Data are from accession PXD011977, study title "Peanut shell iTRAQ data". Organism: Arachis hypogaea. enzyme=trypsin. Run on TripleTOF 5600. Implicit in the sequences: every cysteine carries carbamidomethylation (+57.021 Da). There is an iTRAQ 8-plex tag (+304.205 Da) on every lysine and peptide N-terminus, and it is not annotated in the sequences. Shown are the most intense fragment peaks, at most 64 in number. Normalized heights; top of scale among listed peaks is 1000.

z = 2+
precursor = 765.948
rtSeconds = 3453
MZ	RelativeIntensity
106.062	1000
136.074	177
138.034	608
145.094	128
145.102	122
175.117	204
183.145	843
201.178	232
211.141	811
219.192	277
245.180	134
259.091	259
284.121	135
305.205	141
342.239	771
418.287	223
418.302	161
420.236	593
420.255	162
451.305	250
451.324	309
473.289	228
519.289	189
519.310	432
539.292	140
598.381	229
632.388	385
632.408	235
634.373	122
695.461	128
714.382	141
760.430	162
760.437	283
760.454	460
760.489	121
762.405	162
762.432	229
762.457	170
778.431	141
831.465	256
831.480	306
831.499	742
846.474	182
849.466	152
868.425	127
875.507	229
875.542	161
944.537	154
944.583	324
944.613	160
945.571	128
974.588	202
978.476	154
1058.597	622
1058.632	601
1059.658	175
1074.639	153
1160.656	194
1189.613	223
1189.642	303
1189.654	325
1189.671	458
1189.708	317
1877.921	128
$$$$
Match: DVLQALNMPIL
Confidence: 0.99
Share of listed intensity explained: 23%
Bonds covered: 8 of 10
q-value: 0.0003
Measured neutral mass: 1529.881 Da
Residues the ladder does not order: P9-L11
Ion assignments:
342.24  y3
420.24  b1
519.31  b2
632.39  b3
760.45  b4
831.48  b5
944.58  b6
1058.63  b7
1189.65  b8